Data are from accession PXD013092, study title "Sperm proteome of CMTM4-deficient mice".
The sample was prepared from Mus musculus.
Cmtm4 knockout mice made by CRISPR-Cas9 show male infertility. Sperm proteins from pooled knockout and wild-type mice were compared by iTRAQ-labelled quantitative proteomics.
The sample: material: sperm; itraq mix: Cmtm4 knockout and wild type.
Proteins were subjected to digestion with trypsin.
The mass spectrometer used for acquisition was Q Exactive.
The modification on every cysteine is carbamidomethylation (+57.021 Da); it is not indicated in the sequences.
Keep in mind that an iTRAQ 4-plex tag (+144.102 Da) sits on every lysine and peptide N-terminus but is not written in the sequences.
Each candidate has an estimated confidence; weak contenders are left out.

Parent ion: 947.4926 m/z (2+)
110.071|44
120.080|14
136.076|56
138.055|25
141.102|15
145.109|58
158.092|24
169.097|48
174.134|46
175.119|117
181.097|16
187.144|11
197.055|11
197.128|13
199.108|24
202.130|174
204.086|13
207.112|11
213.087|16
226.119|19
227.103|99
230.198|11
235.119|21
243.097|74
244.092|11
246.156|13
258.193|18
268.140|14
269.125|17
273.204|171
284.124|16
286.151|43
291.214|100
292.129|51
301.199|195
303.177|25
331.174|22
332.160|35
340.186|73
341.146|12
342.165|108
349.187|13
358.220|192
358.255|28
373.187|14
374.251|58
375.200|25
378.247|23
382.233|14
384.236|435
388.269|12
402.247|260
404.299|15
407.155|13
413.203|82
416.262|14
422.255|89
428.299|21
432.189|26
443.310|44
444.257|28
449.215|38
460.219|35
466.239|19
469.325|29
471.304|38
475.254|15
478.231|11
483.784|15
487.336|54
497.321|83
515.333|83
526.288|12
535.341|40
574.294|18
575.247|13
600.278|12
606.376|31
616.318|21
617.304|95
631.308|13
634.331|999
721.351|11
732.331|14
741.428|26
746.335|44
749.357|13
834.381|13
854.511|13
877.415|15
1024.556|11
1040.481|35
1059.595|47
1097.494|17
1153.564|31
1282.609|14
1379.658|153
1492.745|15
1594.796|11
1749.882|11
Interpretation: GVTLPELYQDPAYQR
Confidence: almost certain
Could also be: nothing close
Modifications: only the fixed ones; Molecular formula: C83[13C]3H132N21[15N]O26; Matched intensity: 71%; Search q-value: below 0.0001; Order not fixed by the main ion series: P11-A12
Peak assignments:
Imm-Y 136.076
int. PA-CO 141.102
cleaved tag 145.109
y1-NH3 158.092
int. PA 169.097
a1 174.134
y1 175.119
int. PE-CO 199.108
b1 202.130
int. DP 213.087
int. PE 227.103
int. QD 244.092
a2 273.204
int. DPA 284.124
y2-NH3 286.151
int. YQ 292.129
b2 301.199
y2 303.177
int. PAY 332.160
int. LPE 340.186
int. QDP 341.146
a3 374.251
b3-H2O 384.236
b3 402.247
int. YQD 407.155
y3-NH3 449.215
int. PAYQ 460.219
y3 466.239
a4 487.336
b4-H2O 497.321
b4 515.333
y5-NH3 617.304
int. PELYQ 631.308
y5 634.331
y6-NH3 732.331
b6 741.428
int. PELYQD 746.335
y6 749.357
b7 854.511
y7 877.415
y8 1040.481
y9 1153.564
y10 1282.609
y11 1379.658
y12 1492.745